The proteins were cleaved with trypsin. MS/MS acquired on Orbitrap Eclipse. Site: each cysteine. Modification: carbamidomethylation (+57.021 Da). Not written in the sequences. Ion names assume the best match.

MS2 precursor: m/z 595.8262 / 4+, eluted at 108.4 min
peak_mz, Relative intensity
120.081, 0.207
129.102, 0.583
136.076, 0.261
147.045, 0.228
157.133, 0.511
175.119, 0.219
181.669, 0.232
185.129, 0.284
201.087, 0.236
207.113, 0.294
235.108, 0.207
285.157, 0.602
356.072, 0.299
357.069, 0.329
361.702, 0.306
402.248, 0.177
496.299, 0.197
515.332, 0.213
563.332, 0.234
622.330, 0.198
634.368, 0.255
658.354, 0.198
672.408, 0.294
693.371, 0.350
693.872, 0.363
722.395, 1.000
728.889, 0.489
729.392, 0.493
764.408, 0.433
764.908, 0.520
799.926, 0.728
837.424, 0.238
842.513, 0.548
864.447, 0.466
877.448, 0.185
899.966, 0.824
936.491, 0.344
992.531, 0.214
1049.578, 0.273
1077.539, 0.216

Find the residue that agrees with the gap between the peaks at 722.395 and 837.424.
Difference 115.029, in line with aspartate (D) (residue mass 115.027).

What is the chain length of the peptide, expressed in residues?
The peptide is 24 residues long.

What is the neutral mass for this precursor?
It is 2379.276 Da, since (m/z − 1.00728) × 4 gives that value.

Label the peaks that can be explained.
175.119 (y1), 496.299 (y4), 722.395 (y6), 361.702 (y6^2+), 837.424 (y7), 936.491 (y8), 1049.578 (y9), 622.330 (y11^2+), 693.371 (y13^2+), 728.889 (y14^2+), 764.408 (y15^2+), 799.926 (y16^2+), 864.447 (y17^2+), 899.966 (y18^2+), 285.157 (b3), 129.102 (a2), 157.133 (internal LA-CO), 185.129 (internal LA), 201.087 (internal AE), 693.872 (y13^2+ isotope), 729.392 (y14^2+ isotope), 764.908 (y15^2+ isotope)

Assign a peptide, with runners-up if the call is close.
{"GVQLAIAEAAAAAGHLVDPEHAIR": "confident"}

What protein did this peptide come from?
Possible arylsulfatase AtsD (Aryl-sulfate sulphohydrolase) (Arylsulphatase) (atsD, I6XVW9), residues 758 to 781.

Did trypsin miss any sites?
No.

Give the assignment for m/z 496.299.
The ion at m/z 496.299 is y4, corresponding to the last 4 residues (HAIR), charge 1+.

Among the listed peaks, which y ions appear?
y1, y4, y6, y7, y8, y9, y11, y13, y14, y15, y16, y17 and y18.